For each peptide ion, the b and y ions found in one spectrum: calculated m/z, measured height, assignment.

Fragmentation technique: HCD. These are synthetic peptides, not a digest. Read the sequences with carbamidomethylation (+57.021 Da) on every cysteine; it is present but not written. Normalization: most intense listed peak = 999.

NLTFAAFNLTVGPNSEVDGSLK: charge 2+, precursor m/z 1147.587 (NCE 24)
• m/z 228.134 intensiteit 14 b2
• m/z 260.197 intensiteit 18 y2
• m/z 404.250 intensiteit 32 y4
• m/z 519.277 intensiteit 59 y5
• m/z 547.287 intensiteit 52 b5
• m/z 601.307 intensiteit 60 y12++
• m/z 618.325 intensiteit 115 b6
• m/z 765.393 intensiteit 63 b7
• m/z 765.394 intensiteit 63 y15++
• m/z 879.436 intensiteit 32 b8
• m/z 992.520 intensiteit 156 b9
• m/z 1034.023 intensiteit 20 y20++
• m/z 1045.516 intensiteit 253 y10
• m/z 1093.568 intensiteit 54 b10
• m/z 1102.537 intensiteit 999 y11
• m/z 1192.636 intensiteit 55 b11
• m/z 1201.606 intensiteit 207 y12
• m/z 1249.658 intensiteit 56 b12
• m/z 1302.654 intensiteit 333 y13
• m/z 1415.738 intensiteit 120 y14
• m/z 1529.781 intensiteit 168 y15
• m/z 1676.828 intensiteit 150 b16
• m/z 1676.849 intensiteit 150 y16
• m/z 1747.886 intensiteit 108 y17
• m/z 1818.923 intensiteit 29 y18

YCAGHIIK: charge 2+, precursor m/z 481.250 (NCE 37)
• m/z 147.113 intensiteit 958 y1
• m/z 260.197 intensiteit 370 y2
• m/z 324.101 intensiteit 290 b2
• m/z 373.281 intensiteit 336 y3
• m/z 395.138 intensiteit 53 b3
• m/z 399.718 intensiteit 129 y7++
• m/z 510.340 intensiteit 227 y4
• m/z 567.361 intensiteit 466 y5
• m/z 589.219 intensiteit 628 b5
• m/z 638.398 intensiteit 999 y6
• m/z 702.303 intensiteit 198 b6
• m/z 798.429 intensiteit 758 y7

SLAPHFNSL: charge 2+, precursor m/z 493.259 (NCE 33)
• m/z 110.071 intensiteit 123 imm(H)
• m/z 132.102 intensiteit 203 y1
• m/z 201.123 intensiteit 999 b2
• m/z 219.134 intensiteit 156 y2
• m/z 272.160 intensiteit 95 b3
• m/z 333.177 intensiteit 12 y3
• m/z 384.195 intensiteit 8 b7++
• m/z 480.245 intensiteit 44 y4
• m/z 506.272 intensiteit 38 b5
• m/z 617.304 intensiteit 534 y5
• m/z 653.341 intensiteit 46 b6
• m/z 714.357 intensiteit 411 y6
• m/z 767.383 intensiteit 135 b7
• m/z 785.394 intensiteit 448 y7
• m/z 854.416 intensiteit 52 b8
• m/z 898.478 intensiteit 11 y8

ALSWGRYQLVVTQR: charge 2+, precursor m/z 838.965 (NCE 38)
• m/z 175.119 intensiteit 999 y1
• m/z 185.128 intensiteit 463 b2
• m/z 272.160 intensiteit 211 b3
• m/z 303.178 intensiteit 161 y2
• m/z 404.225 intensiteit 286 y3
• m/z 458.240 intensiteit 12 b4
• m/z 481.746 intensiteit 108 b8++
• m/z 503.294 intensiteit 314 y4
• m/z 538.288 intensiteit 76 b9++
• m/z 581.838 intensiteit 41 y9++
• m/z 587.822 intensiteit 22 b10++
• m/z 602.362 intensiteit 304 y5
• m/z 610.349 intensiteit 73 y10++
• m/z 671.362 intensiteit 190 b6
• m/z 703.389 intensiteit 117 y11++
• m/z 715.446 intensiteit 290 y6
• m/z 746.905 intensiteit 102 y12++
• m/z 751.909 intensiteit 12 b13++
• m/z 803.447 intensiteit 31 y13++
• m/z 834.426 intensiteit 54 b7
• m/z 843.505 intensiteit 319 y7
• m/z 962.484 intensiteit 277 b8
• m/z 1006.568 intensiteit 542 y8
• m/z 1075.568 intensiteit 360 b9
• m/z 1174.637 intensiteit 361 b10
• m/z 1273.705 intensiteit 211 b11
• m/z 1374.753 intensiteit 61 b12
• m/z 1502.811 intensiteit 95 b13